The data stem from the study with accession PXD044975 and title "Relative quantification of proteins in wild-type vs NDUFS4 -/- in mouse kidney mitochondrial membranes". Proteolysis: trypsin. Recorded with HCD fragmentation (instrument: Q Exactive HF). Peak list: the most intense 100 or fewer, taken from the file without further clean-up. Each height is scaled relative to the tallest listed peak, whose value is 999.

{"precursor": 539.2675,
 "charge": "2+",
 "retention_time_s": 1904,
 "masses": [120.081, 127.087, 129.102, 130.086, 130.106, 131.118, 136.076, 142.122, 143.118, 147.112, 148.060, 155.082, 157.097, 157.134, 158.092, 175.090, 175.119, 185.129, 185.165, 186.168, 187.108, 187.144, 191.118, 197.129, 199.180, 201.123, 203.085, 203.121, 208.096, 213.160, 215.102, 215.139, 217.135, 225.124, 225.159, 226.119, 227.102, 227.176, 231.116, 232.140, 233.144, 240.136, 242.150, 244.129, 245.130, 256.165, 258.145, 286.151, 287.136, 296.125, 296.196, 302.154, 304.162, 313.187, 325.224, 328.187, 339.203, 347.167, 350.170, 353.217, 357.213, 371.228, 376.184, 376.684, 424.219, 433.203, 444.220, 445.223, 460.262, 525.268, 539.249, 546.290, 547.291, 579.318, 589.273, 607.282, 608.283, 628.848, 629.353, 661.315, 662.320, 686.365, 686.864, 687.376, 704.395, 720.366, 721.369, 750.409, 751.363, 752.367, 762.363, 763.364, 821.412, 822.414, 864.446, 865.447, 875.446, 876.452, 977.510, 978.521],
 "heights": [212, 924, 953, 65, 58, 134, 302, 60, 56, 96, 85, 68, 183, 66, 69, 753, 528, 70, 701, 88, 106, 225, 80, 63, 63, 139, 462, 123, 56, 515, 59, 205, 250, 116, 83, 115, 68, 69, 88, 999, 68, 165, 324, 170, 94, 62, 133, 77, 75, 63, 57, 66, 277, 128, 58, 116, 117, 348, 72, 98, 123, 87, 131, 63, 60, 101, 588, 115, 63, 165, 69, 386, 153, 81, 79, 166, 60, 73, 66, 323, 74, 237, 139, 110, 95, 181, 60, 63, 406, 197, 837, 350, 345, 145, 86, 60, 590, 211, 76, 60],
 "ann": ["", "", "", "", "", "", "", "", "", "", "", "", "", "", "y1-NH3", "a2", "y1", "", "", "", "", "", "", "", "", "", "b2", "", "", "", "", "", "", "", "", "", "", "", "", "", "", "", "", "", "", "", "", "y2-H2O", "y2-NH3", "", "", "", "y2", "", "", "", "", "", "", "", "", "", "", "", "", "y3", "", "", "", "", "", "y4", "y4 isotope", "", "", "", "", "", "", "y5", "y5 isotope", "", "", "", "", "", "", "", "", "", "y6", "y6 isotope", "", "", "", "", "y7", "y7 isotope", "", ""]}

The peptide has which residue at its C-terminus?
Arginine (R)

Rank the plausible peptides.
AMITDLEER
Estimated confidence: 99%

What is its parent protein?
Myosin-9 (Myh9, Q8VDD5), residues 1027 to 1035.